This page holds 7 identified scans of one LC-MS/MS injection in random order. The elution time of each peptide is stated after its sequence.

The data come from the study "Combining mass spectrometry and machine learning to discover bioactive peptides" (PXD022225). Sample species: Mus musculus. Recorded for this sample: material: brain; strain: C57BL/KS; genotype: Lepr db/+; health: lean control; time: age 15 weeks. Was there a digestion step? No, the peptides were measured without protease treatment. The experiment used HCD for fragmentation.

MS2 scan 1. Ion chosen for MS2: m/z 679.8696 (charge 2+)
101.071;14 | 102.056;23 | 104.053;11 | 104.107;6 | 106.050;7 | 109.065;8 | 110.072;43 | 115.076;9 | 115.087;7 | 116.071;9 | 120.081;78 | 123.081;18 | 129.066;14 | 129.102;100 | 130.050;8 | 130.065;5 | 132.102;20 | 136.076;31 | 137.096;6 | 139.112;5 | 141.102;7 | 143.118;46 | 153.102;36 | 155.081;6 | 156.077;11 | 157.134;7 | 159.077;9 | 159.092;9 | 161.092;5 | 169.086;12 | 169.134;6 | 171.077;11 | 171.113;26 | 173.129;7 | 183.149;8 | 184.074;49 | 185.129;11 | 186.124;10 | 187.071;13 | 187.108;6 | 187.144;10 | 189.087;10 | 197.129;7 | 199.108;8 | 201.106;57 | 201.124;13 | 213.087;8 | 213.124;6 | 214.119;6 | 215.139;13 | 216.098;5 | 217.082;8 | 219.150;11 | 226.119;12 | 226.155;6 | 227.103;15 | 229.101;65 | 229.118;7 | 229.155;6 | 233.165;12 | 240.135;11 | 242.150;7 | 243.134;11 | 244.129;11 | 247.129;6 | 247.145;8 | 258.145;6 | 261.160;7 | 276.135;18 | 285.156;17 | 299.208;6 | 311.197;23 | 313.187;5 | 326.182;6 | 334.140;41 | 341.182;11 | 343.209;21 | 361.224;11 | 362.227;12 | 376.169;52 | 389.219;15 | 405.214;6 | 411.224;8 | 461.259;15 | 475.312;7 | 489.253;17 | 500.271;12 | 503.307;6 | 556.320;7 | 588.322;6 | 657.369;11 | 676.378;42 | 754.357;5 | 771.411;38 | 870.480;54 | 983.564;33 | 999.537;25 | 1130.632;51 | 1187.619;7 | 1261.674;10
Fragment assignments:
| m/z | ion |
|---|---|
| 104.053 | immonium M |
| 120.081 | immonium F |
| 201.106 | a2 |
| 229.101 | b2 |
| 326.182 | y3-NH3 |
| 343.209 | y3 |
| 376.169 | b3 |
| 461.259 | a4 |
| 489.253 | b4 |
| 556.320 | y5 |
| 588.322 | b5 |
| 657.369 | y6 |
| 771.411 | y7 |
| 870.480 | y8 |
| 983.564 | y9 |
| 1130.632 | y10 |
| 1261.674 | y11 |
Top candidate: PMFIVNTNVPRA
How sure: almost certain
Lower-ranked matches: nothing close
RT: 62.6 min

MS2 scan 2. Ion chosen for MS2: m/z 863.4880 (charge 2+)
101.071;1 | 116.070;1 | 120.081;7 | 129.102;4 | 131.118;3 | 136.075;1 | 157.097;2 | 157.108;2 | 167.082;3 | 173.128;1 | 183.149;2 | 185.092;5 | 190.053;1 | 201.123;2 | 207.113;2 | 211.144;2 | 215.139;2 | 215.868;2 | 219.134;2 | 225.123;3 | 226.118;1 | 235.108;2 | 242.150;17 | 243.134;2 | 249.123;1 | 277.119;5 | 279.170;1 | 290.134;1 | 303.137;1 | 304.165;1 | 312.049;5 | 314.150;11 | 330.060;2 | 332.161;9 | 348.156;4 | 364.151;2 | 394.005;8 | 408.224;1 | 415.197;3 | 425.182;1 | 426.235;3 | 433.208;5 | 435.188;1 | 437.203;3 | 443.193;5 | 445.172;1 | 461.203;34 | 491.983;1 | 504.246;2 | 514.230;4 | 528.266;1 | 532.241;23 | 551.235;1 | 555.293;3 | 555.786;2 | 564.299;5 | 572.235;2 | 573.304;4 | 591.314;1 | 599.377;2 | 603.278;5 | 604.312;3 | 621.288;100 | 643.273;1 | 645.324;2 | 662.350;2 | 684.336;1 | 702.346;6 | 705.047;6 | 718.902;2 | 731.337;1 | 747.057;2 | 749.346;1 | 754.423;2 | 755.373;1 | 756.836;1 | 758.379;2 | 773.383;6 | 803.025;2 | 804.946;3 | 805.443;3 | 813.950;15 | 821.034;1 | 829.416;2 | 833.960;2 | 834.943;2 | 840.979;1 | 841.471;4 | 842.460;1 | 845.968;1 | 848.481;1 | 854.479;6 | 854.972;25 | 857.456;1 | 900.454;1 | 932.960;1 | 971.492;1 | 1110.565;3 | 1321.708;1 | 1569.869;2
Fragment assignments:
| m/z | ion |
|---|---|
| 101.071 | immonium Q |
| 201.123 | y2-H2O |
| 219.134 | y2 |
| 555.293 | b5-H2O |
| 555.786 | b11-NH3^2 |
| 564.299 | b11^2 |
| 573.304 | b5 |
| 599.377 | y6 |
| 604.312 | b12-NH3^2 |
| 718.902 | b14^2 |
| 754.423 | b15^2 |
| 758.379 | b7 |
| 804.946 | b16^2 |
| 805.443 | b16^2 M+1 |
| 829.416 | b8 |
| 854.479 | parent-H2O^2 |
| 854.972 | parent-NH3^2 |
| 900.454 | b9 |
| 971.492 | b10 |
| 1110.565 | b11-NH3 |
| 1569.869 | y16 |
Top candidate: RESLSGQAAARPLVATV
How sure: almost certain
Lower-ranked matches: nothing close
RT: 42.4 min

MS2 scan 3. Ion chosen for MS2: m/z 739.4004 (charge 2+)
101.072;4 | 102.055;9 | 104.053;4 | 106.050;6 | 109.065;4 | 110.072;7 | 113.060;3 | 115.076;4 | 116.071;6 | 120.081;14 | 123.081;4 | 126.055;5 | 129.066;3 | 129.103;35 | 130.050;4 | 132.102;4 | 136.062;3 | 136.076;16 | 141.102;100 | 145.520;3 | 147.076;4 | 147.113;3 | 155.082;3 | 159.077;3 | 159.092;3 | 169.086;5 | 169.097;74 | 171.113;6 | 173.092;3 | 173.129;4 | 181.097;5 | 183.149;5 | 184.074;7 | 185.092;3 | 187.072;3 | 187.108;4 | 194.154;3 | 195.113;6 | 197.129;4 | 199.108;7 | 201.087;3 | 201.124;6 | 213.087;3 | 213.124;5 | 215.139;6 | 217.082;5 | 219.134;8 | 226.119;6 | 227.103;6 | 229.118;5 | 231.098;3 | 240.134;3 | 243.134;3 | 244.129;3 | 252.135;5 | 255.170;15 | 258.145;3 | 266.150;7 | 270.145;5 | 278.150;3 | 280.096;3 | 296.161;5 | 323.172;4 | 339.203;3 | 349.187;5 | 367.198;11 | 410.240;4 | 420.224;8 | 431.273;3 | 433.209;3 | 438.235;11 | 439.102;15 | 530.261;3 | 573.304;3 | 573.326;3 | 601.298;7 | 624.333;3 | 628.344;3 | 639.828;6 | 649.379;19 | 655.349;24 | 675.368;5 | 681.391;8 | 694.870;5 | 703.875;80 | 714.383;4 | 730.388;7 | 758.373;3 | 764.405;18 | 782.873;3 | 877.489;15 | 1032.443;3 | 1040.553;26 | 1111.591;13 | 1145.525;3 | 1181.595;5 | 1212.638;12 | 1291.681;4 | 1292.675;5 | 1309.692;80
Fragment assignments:
| m/z | ion |
|---|---|
| 101.072 | immonium Q |
| 120.081 | immonium F |
| 129.103 | y1-H2O |
| 136.076 | immonium Y |
| 141.102 | a2 |
| 147.113 | y1 |
| 155.082 | TA-H2O internal |
| 169.097 | b2 |
| 171.113 | PT-CO internal |
| 173.092 | TA internal |
| 181.097 | PT-H2O internal |
| 195.113 | PP internal |
| 199.108 | PT internal |
| 201.124 | ID-CO internal |
| 229.118 | ID internal |
| 252.135 | PTA-H2O internal |
| 258.145 | y2-NH3 |
| 266.150 | b3 |
| 270.145 | PTA internal |
| 278.150 | PPT-H2O internal |
| 296.161 | PPT internal |
| 339.203 | a4 |
| 349.187 | b4-H2O |
| 367.198 | b4 |
| 410.240 | a5 |
| 420.224 | b5-H2O |
| 431.273 | y3 |
| 433.209 | PTAY internal |
| 438.235 | b5 |
| 530.261 | PPTAY internal |
| 573.304 | a6 |
| 601.298 | b6 |
| 649.379 | y5 |
| 655.349 | y11^2 |
| 694.870 | y12-H2O^2 |
| 703.875 | y12^2 |
| 714.383 | b7 |
| 730.388 | parent-H2O^2 |
| 764.405 | y6 |
| 877.489 | y7 |
| 1040.553 | y8 |
| 1111.591 | y9 |
| 1212.638 | y10 |
| 1291.681 | y11-H2O |
| 1292.675 | y11-NH3 |
| 1309.692 | y11 |
Top candidate: APPTAYIDFARQK
How sure: almost certain
Lower-ranked matches: nothing close
RT: 48.8 min

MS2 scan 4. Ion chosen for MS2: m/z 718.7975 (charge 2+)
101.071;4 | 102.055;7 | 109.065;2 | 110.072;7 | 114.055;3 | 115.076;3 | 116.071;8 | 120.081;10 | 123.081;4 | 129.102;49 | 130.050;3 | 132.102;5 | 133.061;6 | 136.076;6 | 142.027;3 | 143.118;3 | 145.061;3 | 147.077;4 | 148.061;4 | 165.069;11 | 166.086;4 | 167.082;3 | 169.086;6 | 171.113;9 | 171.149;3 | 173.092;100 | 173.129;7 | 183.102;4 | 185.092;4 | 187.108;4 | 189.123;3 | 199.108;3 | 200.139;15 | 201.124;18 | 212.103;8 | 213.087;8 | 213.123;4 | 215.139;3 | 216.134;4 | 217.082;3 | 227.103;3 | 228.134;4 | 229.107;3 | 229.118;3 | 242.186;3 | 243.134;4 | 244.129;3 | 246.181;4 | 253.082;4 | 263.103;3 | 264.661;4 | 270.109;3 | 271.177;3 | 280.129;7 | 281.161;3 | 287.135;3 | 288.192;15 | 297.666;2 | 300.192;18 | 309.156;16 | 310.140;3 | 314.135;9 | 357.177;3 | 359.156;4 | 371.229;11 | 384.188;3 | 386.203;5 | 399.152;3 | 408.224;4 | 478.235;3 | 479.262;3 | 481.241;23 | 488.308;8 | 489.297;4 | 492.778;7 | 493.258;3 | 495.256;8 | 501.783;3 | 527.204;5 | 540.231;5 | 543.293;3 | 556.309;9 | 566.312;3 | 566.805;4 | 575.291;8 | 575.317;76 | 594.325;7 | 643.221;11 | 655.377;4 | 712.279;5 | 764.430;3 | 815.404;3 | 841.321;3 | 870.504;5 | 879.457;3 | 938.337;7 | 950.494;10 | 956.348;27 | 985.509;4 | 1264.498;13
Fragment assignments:
| m/z | ion |
|---|---|
| 102.055 | immonium E |
| 173.092 | y2 |
| 185.092 | a2 |
| 213.087 | b2 |
| 270.109 | y3-NH3 |
| 287.135 | y3 |
| 309.156 | PPN internal |
| 310.140 | DPP internal |
| 314.135 | b3 |
| 384.188 | y4 |
| 399.152 | PEGD internal |
| 481.241 | y5 |
| 540.231 | b5 |
| 643.221 | PEGDED internal |
| 712.279 | b7 |
| 841.321 | b8 |
| 938.337 | b9-H2O |
| 956.348 | b9 |
| 1264.498 | b12 |
Top candidate: PDTPEGDEDPPNPG
How sure: almost certain
Lower-ranked matches: nothing close
RT: 26.9 min

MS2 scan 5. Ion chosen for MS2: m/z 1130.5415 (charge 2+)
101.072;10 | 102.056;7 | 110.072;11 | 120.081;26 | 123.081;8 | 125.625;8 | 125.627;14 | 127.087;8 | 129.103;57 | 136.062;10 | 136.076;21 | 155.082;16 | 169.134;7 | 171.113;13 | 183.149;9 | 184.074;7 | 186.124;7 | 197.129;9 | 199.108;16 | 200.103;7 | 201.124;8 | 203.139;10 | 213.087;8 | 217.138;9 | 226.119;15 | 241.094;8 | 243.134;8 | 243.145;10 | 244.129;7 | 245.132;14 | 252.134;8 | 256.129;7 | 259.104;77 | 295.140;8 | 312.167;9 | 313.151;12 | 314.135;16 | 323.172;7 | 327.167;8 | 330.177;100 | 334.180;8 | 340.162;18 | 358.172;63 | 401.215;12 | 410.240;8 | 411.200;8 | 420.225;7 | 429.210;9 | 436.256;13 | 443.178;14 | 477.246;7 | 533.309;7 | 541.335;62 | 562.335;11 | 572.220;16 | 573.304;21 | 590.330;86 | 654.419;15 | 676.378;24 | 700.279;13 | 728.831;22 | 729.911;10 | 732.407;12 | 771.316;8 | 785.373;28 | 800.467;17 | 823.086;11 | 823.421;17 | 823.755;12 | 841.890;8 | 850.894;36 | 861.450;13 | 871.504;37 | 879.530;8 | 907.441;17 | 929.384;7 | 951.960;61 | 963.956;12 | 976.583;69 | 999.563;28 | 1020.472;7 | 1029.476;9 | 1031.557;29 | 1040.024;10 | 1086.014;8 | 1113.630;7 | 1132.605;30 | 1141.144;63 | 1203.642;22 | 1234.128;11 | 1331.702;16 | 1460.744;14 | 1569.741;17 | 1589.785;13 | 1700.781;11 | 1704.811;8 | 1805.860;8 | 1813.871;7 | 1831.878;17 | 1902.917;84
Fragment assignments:
| m/z | ion |
|---|---|
| 101.072 | immonium Q |
| 102.056 | immonium E |
| 184.074 | b3-H2O |
| 203.139 | y2 |
| 241.094 | b4-H2O |
| 259.104 | b4 |
| 314.135 | PTD internal |
| 330.177 | a5 |
| 334.180 | y3 |
| 340.162 | b5-H2O |
| 358.172 | b5 |
| 443.178 | PTDE internal |
| 572.220 | PTDEE internal |
| 700.279 | PTDEEQ internal |
| 732.407 | y6 |
| 861.450 | y7 |
| 929.384 | b10 |
| 951.960 | y17^2 |
| 963.956 | b19^2 |
| 1020.472 | b20-H2O^2 |
| 1029.476 | b20^2 |
| 1031.557 | y9 |
| 1086.014 | b21^2 |
| 1132.605 | y10 |
| 1203.642 | y11 |
| 1331.702 | y12 |
| 1460.744 | y13 |
| 1589.785 | y14 |
| 1704.811 | y15 |
| 1805.860 | y16 |
| 1902.917 | y17 |
Top candidate: SGGGVPTDEEQATGLEREIMIA
How sure: almost certain
Lower-ranked matches: nothing close
RT: 79.7 min

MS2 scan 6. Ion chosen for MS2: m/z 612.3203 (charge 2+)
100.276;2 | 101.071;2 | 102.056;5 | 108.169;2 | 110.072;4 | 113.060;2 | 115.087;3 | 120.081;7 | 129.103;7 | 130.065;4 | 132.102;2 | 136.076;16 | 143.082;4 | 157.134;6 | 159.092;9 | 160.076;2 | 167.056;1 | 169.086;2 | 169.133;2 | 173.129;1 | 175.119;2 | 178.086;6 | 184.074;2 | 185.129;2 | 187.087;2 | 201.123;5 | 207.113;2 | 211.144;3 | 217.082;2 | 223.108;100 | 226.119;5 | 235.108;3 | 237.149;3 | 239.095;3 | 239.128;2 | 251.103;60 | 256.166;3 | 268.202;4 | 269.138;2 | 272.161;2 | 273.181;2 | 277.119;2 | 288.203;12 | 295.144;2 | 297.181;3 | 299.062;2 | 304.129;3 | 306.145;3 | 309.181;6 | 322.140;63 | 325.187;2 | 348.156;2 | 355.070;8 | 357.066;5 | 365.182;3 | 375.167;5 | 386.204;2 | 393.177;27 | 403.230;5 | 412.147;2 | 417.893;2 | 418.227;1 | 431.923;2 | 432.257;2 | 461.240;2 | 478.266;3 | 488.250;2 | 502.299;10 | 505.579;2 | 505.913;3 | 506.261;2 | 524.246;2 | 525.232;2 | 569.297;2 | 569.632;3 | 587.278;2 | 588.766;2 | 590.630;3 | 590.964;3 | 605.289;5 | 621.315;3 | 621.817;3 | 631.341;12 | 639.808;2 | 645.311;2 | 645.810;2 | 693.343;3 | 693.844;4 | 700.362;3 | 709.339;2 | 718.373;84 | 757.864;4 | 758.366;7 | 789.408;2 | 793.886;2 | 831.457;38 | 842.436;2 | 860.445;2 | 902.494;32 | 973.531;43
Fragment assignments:
| m/z | ion |
|---|---|
| 102.056 | immonium E |
| 115.087 | AA-CO internal |
| 132.102 | y1 |
| 136.076 | immonium Y |
| 143.082 | AA internal |
| 157.134 | AI-CO internal |
| 173.129 | IS-CO internal |
| 185.129 | AI internal |
| 201.123 | IS internal |
| 207.113 | YA-CO internal |
| 217.082 | SE internal |
| 223.108 | a2 |
| 235.108 | YA internal |
| 251.103 | b2 |
| 256.166 | AAI internal |
| 272.161 | AIS internal |
| 288.203 | y2 |
| 304.129 | b3-H2O |
| 306.145 | YAA internal |
| 322.140 | b3 |
| 365.182 | a4 |
| 375.167 | b4-H2O |
| 386.204 | y3-NH3 |
| 393.177 | b4 |
| 403.230 | y3 |
| 478.266 | y9-H2O^2 |
| 488.250 | b5-H2O |
| 502.299 | y4 |
| 506.261 | b5 |
| 631.341 | y5 |
| 700.362 | y6-H2O |
| 718.373 | y6 |
| 831.457 | y7 |
| 902.494 | y8 |
| 973.531 | y9 |
Top candidate: SYAAISEVDRL
How sure: almost certain
Lower-ranked matches: nothing close
RT: 59.4 min

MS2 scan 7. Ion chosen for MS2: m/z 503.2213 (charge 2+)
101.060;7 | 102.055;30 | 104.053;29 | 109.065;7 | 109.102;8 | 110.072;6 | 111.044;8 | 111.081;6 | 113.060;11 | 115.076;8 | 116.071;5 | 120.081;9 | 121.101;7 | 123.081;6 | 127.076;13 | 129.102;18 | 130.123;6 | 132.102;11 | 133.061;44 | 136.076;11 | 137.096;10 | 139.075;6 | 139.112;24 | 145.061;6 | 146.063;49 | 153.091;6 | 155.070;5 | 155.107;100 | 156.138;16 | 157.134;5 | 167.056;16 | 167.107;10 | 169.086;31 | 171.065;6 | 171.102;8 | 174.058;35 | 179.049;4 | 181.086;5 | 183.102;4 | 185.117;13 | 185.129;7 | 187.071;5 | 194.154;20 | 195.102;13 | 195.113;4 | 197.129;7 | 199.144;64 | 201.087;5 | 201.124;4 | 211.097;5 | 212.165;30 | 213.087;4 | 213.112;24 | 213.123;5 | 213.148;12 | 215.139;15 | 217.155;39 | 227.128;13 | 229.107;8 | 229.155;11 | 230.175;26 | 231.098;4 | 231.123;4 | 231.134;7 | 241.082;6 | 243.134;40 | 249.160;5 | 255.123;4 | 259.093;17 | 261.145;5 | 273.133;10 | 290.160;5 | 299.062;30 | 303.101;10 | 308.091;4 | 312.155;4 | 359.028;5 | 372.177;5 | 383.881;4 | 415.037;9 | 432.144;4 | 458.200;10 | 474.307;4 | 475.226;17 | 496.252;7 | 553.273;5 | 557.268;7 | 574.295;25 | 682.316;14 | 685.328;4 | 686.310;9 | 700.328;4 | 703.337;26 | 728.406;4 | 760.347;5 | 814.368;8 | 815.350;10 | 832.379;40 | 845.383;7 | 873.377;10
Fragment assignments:
| m/z | ion |
|---|---|
| 102.055 | immonium E |
| 104.053 | immonium M |
| 133.061 | y1 |
| 146.063 | a1 |
| 174.058 | b1 |
| 303.101 | b2 |
| 432.144 | b3 |
| 458.200 | y4-NH3 |
| 475.226 | y4 |
| 557.268 | y5-NH3 |
| 574.295 | y5 |
| 685.328 | y6-H2O |
| 686.310 | y6-NH3 |
| 703.337 | y6 |
| 814.368 | y7-H2O |
| 815.350 | y7-NH3 |
| 832.379 | y7 |
| 845.383 | a7 |
| 873.377 | b7 |
Top candidate: [Acetyl]-MEEVRGEN
How sure: almost certain
Lower-ranked matches: nothing close
RT: 30.5 min